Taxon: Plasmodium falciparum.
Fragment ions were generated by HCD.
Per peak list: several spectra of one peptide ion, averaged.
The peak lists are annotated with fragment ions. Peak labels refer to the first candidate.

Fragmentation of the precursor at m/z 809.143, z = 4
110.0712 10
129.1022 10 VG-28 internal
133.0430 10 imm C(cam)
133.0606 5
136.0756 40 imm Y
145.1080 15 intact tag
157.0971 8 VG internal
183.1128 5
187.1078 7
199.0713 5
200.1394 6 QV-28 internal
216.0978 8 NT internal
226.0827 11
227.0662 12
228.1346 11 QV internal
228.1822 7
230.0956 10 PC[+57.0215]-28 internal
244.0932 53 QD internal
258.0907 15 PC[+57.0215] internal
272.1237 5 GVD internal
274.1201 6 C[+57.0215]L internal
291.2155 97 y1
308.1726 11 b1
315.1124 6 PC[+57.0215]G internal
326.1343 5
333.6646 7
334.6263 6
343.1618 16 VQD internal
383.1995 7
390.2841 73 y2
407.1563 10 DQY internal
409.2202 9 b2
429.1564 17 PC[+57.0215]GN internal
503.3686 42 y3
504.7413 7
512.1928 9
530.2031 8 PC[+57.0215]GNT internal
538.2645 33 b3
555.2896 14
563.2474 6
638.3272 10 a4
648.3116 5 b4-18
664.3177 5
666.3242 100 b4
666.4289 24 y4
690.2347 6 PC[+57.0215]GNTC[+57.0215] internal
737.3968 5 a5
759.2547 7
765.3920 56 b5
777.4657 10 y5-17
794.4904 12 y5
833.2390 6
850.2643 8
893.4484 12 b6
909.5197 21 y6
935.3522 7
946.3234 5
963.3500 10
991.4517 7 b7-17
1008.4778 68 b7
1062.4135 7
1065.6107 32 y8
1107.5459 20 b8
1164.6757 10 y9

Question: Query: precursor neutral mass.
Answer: That works out to 3232.543 Da: (m/z − 1.00728) × 4.

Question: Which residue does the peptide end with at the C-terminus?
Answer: Lysine, i.e. K.

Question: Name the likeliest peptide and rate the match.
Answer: {"[+144.1021]-YTEQVQDVPC[+57.0215]GNTC[+57.0215]C[+57.0215]LVGVDQYIVK[+144.1021]": 0.99}

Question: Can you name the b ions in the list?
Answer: b1, b2, b3, b4, b5, b6, b7 and b8.

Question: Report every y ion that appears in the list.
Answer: y1, y2, y3, y4, y5, y6, y8 and y9.

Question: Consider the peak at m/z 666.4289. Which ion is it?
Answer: m/z 666.4289 represents y4, namely the last 4 residues (YIVK), charge 1+.